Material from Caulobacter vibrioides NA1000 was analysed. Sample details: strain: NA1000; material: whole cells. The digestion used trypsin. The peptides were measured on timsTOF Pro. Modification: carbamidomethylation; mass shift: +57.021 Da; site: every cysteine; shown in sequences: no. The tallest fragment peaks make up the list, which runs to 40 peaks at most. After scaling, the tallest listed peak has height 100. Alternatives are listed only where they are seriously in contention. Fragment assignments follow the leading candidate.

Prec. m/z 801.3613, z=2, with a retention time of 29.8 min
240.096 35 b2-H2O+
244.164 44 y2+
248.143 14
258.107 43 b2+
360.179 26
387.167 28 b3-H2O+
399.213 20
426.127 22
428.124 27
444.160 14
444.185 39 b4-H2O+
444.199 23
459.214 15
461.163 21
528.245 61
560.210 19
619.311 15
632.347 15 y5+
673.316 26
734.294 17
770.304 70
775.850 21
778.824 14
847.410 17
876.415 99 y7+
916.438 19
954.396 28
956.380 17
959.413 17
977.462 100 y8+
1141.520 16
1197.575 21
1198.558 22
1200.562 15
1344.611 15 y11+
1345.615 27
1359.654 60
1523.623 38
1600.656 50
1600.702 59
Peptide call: EQFGYTN(+0.98)EM(+15.99)QIPK, probability 0.85
Modifications: deamidation on N7 and oxidation on M9; Calculated mass: 1600.7079 Da; Backbone bonds with an ion: 5 of 12; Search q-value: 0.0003; Neutral mass: 1600.708 Da; Residues the ladder does not order: E1-Q2, F3-Y5, N7-E8, M9-I11, P12-K13